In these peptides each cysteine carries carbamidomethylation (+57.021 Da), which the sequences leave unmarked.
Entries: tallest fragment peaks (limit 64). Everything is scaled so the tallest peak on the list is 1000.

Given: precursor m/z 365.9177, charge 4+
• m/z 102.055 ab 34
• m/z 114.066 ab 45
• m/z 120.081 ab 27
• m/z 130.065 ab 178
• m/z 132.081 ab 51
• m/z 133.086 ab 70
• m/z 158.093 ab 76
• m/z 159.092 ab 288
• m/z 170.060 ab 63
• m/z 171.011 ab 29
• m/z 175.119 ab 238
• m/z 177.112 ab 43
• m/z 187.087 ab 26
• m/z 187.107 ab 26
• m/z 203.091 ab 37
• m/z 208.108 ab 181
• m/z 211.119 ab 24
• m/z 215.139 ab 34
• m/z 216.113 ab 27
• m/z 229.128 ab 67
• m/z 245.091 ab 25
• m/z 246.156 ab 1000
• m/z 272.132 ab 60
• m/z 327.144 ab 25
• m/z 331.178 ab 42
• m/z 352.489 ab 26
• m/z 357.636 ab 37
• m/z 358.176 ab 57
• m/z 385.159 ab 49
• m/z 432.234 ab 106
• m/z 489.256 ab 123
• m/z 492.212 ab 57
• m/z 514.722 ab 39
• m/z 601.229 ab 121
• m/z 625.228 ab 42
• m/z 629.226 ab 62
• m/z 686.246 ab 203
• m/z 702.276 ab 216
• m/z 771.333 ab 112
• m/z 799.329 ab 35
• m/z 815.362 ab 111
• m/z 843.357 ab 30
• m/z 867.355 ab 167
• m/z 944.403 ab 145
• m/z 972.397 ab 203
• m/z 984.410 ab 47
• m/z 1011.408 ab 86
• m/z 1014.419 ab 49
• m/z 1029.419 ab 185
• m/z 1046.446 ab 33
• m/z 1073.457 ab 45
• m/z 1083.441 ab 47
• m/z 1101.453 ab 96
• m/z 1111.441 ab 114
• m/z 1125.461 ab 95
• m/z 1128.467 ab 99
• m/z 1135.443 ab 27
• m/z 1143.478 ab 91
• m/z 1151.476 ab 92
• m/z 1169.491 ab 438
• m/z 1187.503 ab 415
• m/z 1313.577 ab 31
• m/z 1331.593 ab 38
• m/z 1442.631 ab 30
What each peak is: y1 = 175.119; y2 = 246.156; y3 = 432.234; y4 = 489.256; b5 = 629.226; b7 = 843.357; b8 = 972.397; b9 = 1029.419; y1-NH3 = 158.093; y2-NH3 = 229.128; y3-NH3++ = 208.108; b9-H2O = 1011.408; a5 = 601.229; a7 = 815.362; a8 = 944.403; Imm-E = 102.055; Imm-F = 120.081; Imm-W = 159.092
First choice: NSFIETLEGWAR, carrying a calcium ion in place of two protons (+37.947 Da) at an undetermined site
Confidence: probable

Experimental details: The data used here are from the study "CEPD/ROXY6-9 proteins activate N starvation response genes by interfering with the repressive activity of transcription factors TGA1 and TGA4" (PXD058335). The sample was taken from Arabidopsis thaliana. Experimental condition: strain: Col-0; material: root; treatment: biotin 150 µM, 1 h; extract: streptavidin pull-down of biotinylated proteins. The proteins were cleaved with trypsin. Measurements were performed with Q Exactive HF as the instrument. Note that fragments of known charge are reported as if singly charged.